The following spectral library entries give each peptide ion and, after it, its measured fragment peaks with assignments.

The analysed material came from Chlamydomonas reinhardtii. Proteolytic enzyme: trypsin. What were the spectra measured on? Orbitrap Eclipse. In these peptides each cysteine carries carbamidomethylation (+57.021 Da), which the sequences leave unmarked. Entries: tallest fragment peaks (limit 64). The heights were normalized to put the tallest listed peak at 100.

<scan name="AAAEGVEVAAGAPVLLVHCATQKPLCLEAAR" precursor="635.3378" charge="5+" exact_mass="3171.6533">
<mz_array>155.081 169.097 169.134 181.516 197.128 200.103 226.119 243.145 258.108 286.140 310.212 343.161 364.185 399.703 423.296 435.222 463.733 465.247 471.256 499.251 522.366 544.799 545.050 585.288 602.581 602.831 628.294 629.664 656.325 660.689 693.712 709.047 709.350 719.349 726.062 727.361 742.069 749.741 758.653 759.381 759.882 768.748 769.083 769.379 792.427 798.399 802.771 809.108 816.107 827.911 828.412 849.128 877.445 892.476 926.457 929.487 933.987 990.529 1040.064 1057.583 1063.068 1088.591 1113.104 1119.598</mz_array>
<intensity_array>4.0 5.5 10.6 28.1 12.9 13.5 4.4 4.2 5.3 4.1 7.5 5.7 11.5 18.9 4.5 7.3 10.8 10.3 4.8 19.5 4.6 28.7 41.4 4.1 5.5 4.8 27.3 10.3 8.0 11.9 7.7 8.5 4.4 8.3 100.0 36.7 4.5 7.3 4.5 5.2 6.3 49.1 79.7 4.3 31.3 17.9 12.6 4.1 18.7 19.7 26.0 5.6 14.9 4.7 12.7 41.2 24.3 14.6 4.9 5.8 4.3 16.7 6.3 7.0</intensity_array>
<ann>"" "internal AP" "internal PV-CO" "" "internal PV" "internal AAG" "internal GAP" "" "internal AEG" "internal EGV" "internal PVL" "b4" "" "" "internal PVLL" "" "" "y8^2" "a6" "b6" "internal PVLLV" "" "" "" "" "" "b7" "" "" "y17^3" "y18^3" "" "b8-H2O" "y6" "y19^3" "b8" "" "y20^3" "" "y13^2" "y13^2 iso1" "y21^3" "y21^3 iso1" "" "y22^3" "b9" "" "" "y23^3" "y14^2" "y14^2 iso1" "y24^3" "y15^2" "" "b11" "y8" "y16^2" "y17^2" "y18^2" "y9" "" "y19^2" "" ""</ann>
</scan>
Conf.: secure